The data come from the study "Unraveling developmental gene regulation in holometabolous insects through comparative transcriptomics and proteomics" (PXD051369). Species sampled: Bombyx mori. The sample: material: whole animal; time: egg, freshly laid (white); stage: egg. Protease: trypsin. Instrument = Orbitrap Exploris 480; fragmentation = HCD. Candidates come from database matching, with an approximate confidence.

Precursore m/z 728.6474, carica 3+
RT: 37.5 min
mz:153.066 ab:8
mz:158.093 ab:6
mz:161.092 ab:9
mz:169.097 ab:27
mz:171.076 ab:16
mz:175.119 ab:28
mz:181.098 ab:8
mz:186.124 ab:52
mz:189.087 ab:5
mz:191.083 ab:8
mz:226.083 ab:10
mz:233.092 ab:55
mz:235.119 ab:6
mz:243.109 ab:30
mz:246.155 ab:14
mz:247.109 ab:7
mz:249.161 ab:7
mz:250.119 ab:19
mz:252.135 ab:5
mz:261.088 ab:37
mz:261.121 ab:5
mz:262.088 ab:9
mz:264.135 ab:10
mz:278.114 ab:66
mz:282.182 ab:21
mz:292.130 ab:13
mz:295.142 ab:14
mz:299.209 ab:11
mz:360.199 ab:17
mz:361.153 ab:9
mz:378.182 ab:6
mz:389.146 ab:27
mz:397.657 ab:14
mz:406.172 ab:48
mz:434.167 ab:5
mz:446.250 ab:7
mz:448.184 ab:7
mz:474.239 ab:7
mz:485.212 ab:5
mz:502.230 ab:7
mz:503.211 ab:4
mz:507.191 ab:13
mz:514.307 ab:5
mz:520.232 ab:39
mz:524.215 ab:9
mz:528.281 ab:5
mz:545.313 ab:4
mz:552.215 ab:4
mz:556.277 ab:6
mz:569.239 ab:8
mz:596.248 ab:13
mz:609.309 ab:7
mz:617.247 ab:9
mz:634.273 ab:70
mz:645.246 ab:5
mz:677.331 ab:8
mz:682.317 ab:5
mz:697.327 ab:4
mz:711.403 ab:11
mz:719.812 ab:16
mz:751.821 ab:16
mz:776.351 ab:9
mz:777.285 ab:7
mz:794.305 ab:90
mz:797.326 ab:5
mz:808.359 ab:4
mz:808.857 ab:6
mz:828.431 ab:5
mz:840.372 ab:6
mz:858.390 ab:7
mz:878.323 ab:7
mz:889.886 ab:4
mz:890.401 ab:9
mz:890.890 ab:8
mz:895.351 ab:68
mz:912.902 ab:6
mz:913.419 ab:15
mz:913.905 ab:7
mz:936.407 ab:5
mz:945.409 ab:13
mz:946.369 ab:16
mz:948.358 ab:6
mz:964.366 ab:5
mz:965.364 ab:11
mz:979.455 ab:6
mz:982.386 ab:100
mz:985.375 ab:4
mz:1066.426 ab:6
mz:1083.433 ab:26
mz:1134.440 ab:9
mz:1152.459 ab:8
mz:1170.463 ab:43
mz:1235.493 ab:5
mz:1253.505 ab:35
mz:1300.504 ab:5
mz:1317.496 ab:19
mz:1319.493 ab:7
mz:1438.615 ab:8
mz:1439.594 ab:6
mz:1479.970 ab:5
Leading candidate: YNQYLK(cam)M(ox)STSTC(cam)NC(cam)NAR (90%)
Mods: carbamidomethylation on K6, oxidation on M7, carbamidomethylation on C12 and carbamidomethylation on C14 | Chemical formula: C87H138N28O32S3 | Precursor error: +0.4 ppm | Precursor neutral mass: 2182.920 Da | Residues the ladder does not order: Y1-N2
Peak assignments:
* 158.093 = y1-NH3
* 161.092 = internal ST-CO
* 171.076 = internal ST-H2O
* 175.119 = y1
* 189.087 = internal ST
* 243.109 = internal NQ
* 246.155 = y2
* 250.119 = a2
* 261.088 = b2-NH3
* 262.088 = internal TC(cam)
* 264.135 = internal QY-CO
* 278.114 = b2
* 292.130 = internal QY
* 299.209 = internal LK(cam)
* 360.199 = y3
* 378.182 = a3
* 389.146 = b3-NH3
* 397.657 = y6^2
* 406.172 = b3
* 448.184 = y7^2
* 503.211 = y4-NH3
* 520.232 = y4
* 552.215 = b4-NH3
* 569.239 = b4
* 609.309 = internal YLK(cam)M(ox)
* 617.247 = y5-NH3
* 634.273 = y5
* 682.317 = b5
* 719.812 = y12-CH4SO^2
* 751.821 = y12^2
* 776.351 = y13-CH4SO^2
* 777.285 = y6-NH3
* 794.305 = y6
* 808.359 = y13^2
* 808.857 = y13^2 13C
* 878.323 = y7-NH3
* 889.886 = y14^2
* 895.351 = y7
* 945.409 = y15-NH3^2
* 964.366 = y8-H2O
* 965.364 = y8-NH3
* 982.386 = y8
* 1083.433 = y9
* 1152.459 = y10-H2O
* 1170.463 = y10
* 1253.505 = y11-CH4SO
* 1317.496 = y11
* 1438.615 = y12-CH4SO